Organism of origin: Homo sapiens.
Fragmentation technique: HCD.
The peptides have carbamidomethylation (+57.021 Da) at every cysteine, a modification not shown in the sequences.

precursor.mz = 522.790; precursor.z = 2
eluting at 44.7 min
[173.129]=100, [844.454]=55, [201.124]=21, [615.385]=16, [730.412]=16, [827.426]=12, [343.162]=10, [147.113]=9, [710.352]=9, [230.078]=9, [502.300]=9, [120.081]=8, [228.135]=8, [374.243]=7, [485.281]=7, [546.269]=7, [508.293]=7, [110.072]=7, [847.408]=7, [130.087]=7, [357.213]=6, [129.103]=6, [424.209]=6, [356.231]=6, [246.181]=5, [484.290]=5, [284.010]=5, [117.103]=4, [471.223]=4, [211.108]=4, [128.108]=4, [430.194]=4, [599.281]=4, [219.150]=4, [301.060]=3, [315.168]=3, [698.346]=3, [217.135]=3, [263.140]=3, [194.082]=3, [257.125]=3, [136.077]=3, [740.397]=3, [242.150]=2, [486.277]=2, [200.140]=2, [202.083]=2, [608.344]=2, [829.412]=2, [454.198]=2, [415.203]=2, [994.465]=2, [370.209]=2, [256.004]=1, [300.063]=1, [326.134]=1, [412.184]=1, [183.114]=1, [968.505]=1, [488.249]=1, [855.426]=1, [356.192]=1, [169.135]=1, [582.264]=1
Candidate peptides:
1. SLNDLQQVK (confidence 99%)
Elemental formula: C44H77N13O16 | Calculated mass: 1043.5611 Da | Species: Homo sapiens | Observed mass: 1043.565 Da
Annotated peaks:
[173.129]=100 [a2], [844.454]=55 [y7], [201.124]=21 [b2], [615.385]=16 [y5], [730.412]=16 [y6], [827.426]=12 [y7-NH3], [343.162]=10 [int LND], [147.113]=9 [y1], [710.352]=9 [unknown], [230.078]=9 [int ND], [502.300]=9 [y4], [120.081]=8 [unknown], [228.135]=8 [int LN], [374.243]=7 [y3], [485.281]=7 [unknown], [546.269]=7 [unknown], [508.293]=7 [unknown], [110.072]=7 [unknown], [847.408]=7 [unknown], [130.087]=7 [y1-NH3], [357.213]=6 [y3-NH3], [129.103]=6 [y1-H2O], [424.209]=6 [unknown], [356.231]=6 [y3-H2O], [246.181]=5 [y2], [484.290]=5 [y4-H2O], [284.010]=5 [unknown], [117.103]=4 [unknown], [471.223]=4 [int NDLQ], [211.108]=4 [unknown], [128.108]=4 [unknown], [430.194]=4 [b4], [599.281]=4 [unknown], [219.150]=4 [unknown], [301.060]=3 [unknown], [315.168]=3 [b3], [698.346]=3 [unknown], [217.135]=3 [unknown], [263.140]=3 [unknown], [194.082]=3 [unknown], [257.125]=3 [int QQ], [136.077]=3 [unknown], [740.397]=3 [unknown], [242.150]=2 [int LQ], [486.277]=2 [unknown], [200.140]=2 [int LN-CO], [202.083]=2 [int ND-CO], [608.344]=2 [unknown], [829.412]=2 [unknown], [454.198]=2 [unknown], [415.203]=2 [unknown], [994.465]=2 [unknown], [370.209]=2 [int LQQ], [256.004]=1 [unknown], [300.063]=1 [unknown], [326.134]=1 [unknown], [412.184]=1 [b4-H2O], [183.114]=1 [b2-H2O], [968.505]=1 [unknown], [488.249]=1 [unknown], [855.426]=1 [unknown], [356.192]=1 [int QQV], [169.135]=1 [unknown], [582.264]=1 [unknown]